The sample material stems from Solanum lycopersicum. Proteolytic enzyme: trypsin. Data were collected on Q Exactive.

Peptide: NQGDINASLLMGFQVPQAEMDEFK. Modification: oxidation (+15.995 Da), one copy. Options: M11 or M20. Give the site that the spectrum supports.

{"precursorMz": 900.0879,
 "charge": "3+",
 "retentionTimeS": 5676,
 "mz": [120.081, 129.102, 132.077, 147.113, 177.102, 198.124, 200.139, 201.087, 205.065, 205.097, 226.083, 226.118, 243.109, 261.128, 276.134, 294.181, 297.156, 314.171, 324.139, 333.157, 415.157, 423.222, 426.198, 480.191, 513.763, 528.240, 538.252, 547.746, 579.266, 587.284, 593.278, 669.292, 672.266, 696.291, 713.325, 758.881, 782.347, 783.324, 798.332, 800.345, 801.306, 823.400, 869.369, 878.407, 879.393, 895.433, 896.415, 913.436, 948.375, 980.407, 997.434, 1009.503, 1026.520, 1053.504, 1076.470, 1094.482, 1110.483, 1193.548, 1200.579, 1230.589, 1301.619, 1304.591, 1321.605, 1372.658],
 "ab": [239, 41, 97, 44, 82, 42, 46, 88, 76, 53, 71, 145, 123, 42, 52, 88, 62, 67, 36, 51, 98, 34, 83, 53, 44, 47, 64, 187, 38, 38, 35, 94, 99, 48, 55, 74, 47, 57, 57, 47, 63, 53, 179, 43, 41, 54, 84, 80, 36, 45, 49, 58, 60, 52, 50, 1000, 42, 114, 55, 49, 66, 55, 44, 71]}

For y_9(2+) at 547.746, y_7 at 869.369 and y_9 at 1094.482, M11 gives a match and placement on M20 gives none. The position is M11, as in NQGDINASLLM[Oxidation]GFQVPQAEMDEFK.

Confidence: 99%
Matched peaks: 147.113 is y_1 +K | 294.181 is y_2 +F | 423.222 is y_3 +E | 538.252 is y_4 +D | 669.292 is y_5 +M | 798.332 is y_6 +E | 869.369 is y_7 +A | 997.434 is y_8 +Q | 1094.482 is y_9 +P | 547.746 is y_9(2+) | 1193.548 is y_10 +V | 1321.605 is y_11 +Q | 243.109 is b_2 +NQ | 415.157 is b_4 +GD | 528.240 is b_5 +I | 713.325 is b_7 +NA | 800.345 is b_8 +S | 913.436 is b_9 +L | 1026.520 is b_10 +L | 1230.589 is b_12 +M[Oxidation]G | 129.102 is y_1-H2O | 980.407 is y_8-NH3 | 1076.470 is y_9-H2O | 1304.591 is y_11-NH3 | 226.083 is b_2-NH3 | 696.291 is b_7-NH3 | 782.347 is b_8-H2O | 783.324 is b_8-NH3 | 895.433 is b_9-H2O | 896.415 is b_9-NH3 | 1009.503 is b_10-NH3 | 177.102 is internal GF-CO | 198.124 is internal PQ-CO | 205.065 is internal M[Oxidation]G | 205.097 is internal GF | 226.118 is internal PQ | 261.128 is internal LM[Oxidation] | 276.134 is internal FQ | 297.156 is internal PQA | 333.157 is internal GFQ | 426.198 is internal PQAE | 480.191 is internal M[Oxidation]GFQ | 672.266 is internal PQAEMD | 120.081 is immonium F
Apparently also in the isolation window: EALLATFMVEQQGSFK/2 at m/z 899.95, with 201.087 is b_2 | 314.171 is b_3 | 1053.504 is y_9 | 1301.619 is y_11 | 1372.658 is y_12